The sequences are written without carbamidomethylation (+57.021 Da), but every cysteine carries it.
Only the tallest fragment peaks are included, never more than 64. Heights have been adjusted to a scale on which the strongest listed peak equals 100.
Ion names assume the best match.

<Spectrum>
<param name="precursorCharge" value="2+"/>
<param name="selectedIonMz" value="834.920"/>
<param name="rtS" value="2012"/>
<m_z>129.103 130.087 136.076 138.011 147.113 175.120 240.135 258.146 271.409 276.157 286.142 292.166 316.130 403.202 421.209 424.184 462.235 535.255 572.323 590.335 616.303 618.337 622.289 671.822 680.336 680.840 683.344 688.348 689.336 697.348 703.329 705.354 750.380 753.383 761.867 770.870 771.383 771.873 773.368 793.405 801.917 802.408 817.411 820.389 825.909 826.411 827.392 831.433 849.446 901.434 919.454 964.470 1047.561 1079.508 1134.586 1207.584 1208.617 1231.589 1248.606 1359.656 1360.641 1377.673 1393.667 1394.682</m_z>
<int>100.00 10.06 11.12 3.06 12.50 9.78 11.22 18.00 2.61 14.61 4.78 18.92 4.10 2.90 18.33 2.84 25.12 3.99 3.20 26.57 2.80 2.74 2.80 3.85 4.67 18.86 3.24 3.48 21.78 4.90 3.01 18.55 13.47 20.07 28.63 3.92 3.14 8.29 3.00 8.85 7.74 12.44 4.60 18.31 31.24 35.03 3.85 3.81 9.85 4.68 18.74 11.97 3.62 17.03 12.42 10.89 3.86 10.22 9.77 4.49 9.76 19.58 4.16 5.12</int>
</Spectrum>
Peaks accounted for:
* 129.103 = y1-H2O+
* 130.087 = y1-NH3+
* 136.076 = imm Y
* 147.113 = y1+
* 258.146 = y2-H2O+
* 276.157 = y2+
* 292.166 = b2+
* 316.130 = internal-WE
* 403.202 = b3-H2O+
* 421.209 = b3+
* 462.235 = y3+
* 535.255 = b4+
* 572.323 = y4-H2O+
* 590.335 = y4+
* 616.303 = y10-NH3++
* 622.289 = b5+
* 680.336 = y11-H2O++
* 688.348 = b11-H2O++
* 689.336 = y11++
* 697.348 = b11++
* 705.354 = y5+
* 750.380 = b6+
* 753.383 = y12++
* 761.867 = b12++
* 820.389 = y6+
* 825.909 = p-H2O++
* 826.411 = p-NH3++
* 831.433 = b7-H2O+
* 849.446 = b7+
* 901.434 = y7-H2O+
* 919.454 = y7+
* 964.470 = b8+
* 1047.561 = y8+
* 1079.508 = b9+
* 1134.586 = y9+
* 1207.584 = b10+
* 1231.589 = y10-NH3+
* 1248.606 = y10+
* 1359.656 = y11-H2O+
* 1360.641 = y11-NH3+
* 1377.673 = y11+
* 1393.667 = b11+
* 1394.682 = b11+ isotope
Matches:
#1 YKENSKVDDKWEK (firm, 99%)
Modified residues: none; Formula: C74H113N19O25; Bond coverage: 12 of 12; Organism: Homo sapiens; Measured neutral mass: 1667.825 Da

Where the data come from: Sample: Homo sapiens. The sample: material: cell line; strain: IOSE397. Peptides were generated by digestion with trypsin. The method of fragmentation was HCD.